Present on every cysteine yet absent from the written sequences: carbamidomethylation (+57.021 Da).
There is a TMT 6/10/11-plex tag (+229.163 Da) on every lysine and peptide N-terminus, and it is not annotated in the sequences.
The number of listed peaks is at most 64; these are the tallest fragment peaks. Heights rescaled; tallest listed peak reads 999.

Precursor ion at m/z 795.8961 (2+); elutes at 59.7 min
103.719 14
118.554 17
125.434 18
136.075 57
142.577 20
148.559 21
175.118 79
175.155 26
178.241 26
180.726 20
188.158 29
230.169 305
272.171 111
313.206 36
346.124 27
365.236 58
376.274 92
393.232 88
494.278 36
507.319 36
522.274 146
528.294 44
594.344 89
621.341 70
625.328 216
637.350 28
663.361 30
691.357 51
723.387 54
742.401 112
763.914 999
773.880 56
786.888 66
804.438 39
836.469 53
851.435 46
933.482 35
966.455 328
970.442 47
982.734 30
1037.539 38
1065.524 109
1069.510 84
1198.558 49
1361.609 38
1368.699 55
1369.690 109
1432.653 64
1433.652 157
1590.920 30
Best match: YEVTEDVYTSR (confidence 99%)
Modifications: only the fixed ones; Share of listed intensity explained: 41%; Observed mass: 1589.778 Da; Residues the ladder does not order: T4-E5, Y8-S10
Peak labels: {"966.455": "b6", "230.169": "intact tag", "625.328": "y5", "522.274": "b2", "1065.524": "b7", "393.232": "b1", "1069.510": "y9", "175.118": "y1", "621.341": "b3", "786.888": "p-H2O²⁺", "365.236": "a1", "136.075": "immonium Y", "1198.558": "y10", "970.442": "y8", "851.435": "b5", "494.278": "a2", "346.124": "int(TED)"}

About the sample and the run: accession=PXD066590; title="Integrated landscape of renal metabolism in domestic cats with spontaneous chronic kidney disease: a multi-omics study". This one is from Felis catus. Conditions of this sample: material: kidney cortex. The sample was digested using trypsin. Instrument = Orbitrap Fusion Lumos.